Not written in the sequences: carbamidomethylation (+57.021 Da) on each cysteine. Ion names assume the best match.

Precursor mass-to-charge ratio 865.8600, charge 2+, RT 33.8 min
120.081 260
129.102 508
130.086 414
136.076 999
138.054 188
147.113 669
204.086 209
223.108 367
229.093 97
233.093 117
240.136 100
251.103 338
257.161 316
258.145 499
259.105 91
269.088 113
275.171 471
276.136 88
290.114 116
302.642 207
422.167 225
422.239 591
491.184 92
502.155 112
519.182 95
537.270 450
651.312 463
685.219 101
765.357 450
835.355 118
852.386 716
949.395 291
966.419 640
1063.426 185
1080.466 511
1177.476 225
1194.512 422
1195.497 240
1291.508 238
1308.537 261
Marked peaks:
- 120.08: Imm-F
- 129.10: y1-H2O
- 130.09: y1-NH3
- 136.08: Imm-Y
- 147.11: y1
- 223.11: a2
- 229.09: NN internal
- 233.09: b2-H2O
- 251.10: b2
- 257.16: y2-H2O
- 258.15: y2-NH3
- 259.11: SGN internal
- 275.17: y2
- 276.14: FQ internal
- 290.11: b3-H2O
- 422.17: b4
- 422.24: y3
- 519.18: b5-NH3
- 537.27: y4
- 651.31: y5
- 765.36: y6
- 835.36: y7-NH3
- 852.39: y7
- 949.40: y8-NH3
- 966.42: y8
- 1080.47: y9
- 1177.48: y10-NH3
- 1194.51: y10
- 1308.54: y11
Peptide call: YSGNNNNNSNNDFQK selected as M+1, strong, 90%
Modifications: none
Molecular formula: C69H100N24O29
Calculated mass: 1728.7088 Da
Backbone bonds with an ion: 12 of 14
Organism: Homo sapiens
Residues whose order the peaks leave open: Y1-S2, G3-N4

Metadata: The sample was sourced from Homo sapiens. Sample details: strain: OVISE; material: cultured cells; genotype: ARID1A mutant with tet-inducible wild-type ARID1A; treatment: vehicle (DMSO); time: 96 h; medium: RPMI 1640 with 10% fetal calf serum. Fragmentation type: HCD.